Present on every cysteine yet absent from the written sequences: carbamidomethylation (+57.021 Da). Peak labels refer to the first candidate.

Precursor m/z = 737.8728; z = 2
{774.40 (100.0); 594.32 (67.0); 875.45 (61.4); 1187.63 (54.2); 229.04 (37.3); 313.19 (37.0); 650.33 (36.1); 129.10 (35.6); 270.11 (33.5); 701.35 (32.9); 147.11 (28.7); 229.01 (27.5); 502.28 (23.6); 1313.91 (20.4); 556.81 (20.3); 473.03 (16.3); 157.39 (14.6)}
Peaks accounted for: {"y1": 147.11, "y7": 774.40, "y8": 875.45, "y9++": 502.28, "y11": 1187.63, "y11++": 594.32, "b7": 701.35, "y1-H2O": 129.10, "y12-NH3++": 650.33, "b3-H2O": 270.11, "internal-PSK": 313.19}
Peptide candidates:
1. ASEPSKTPSSVQEK, probability 90%
Modified residues: none; Theoretical neutral mass: 1473.7311 Da; Precursor mass error: -0.0 ppm; Backbone bonds with an ion: 5 of 13; Protein's organism: Homo sapiens; Precursor neutral mass: 1473.731 Da; Stretches of unproven order: A1-E3, P4-S5, P8-E13

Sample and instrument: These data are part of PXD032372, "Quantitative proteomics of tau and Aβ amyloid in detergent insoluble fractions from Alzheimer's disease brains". organism=Homo sapiens. The sample: material: frontal cortex; clinical group: Alzheimer's disease. The proteins underwent trypsin digestion. Spectra from Orbitrap Eclipse, fragmentation method HCD.